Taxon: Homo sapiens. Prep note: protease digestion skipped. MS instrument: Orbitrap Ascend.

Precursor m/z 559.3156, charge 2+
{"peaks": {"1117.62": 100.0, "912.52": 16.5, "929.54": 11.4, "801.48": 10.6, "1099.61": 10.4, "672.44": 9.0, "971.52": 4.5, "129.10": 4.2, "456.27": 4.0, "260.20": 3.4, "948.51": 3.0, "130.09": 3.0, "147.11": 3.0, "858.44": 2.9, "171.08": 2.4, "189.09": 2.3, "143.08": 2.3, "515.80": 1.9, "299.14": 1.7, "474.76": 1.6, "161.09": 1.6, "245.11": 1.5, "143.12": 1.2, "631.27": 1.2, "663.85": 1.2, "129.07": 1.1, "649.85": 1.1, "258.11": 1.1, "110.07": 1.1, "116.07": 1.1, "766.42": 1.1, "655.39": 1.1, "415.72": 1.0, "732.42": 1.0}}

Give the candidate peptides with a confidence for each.
STQEGQKVLK [99%]

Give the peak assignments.
y1 at 147.11; y2 at 260.20; y6 at 672.44; y7 at 801.48; y8 at 929.54; y9^2 at 515.80; b2 at 189.09; b6 at 631.27; b8 at 858.44; b9 at 971.52; y1-18 at 129.10; y1-17 at 130.09; y8-17 at 912.52; y8-18^2 at 456.27; b2-18 at 171.08; b3-18 at 299.14; a2 at 161.09; precursor at 1117.62

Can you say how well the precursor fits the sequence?
Error in ppm: +2.5 (calculated m/z 559.3142).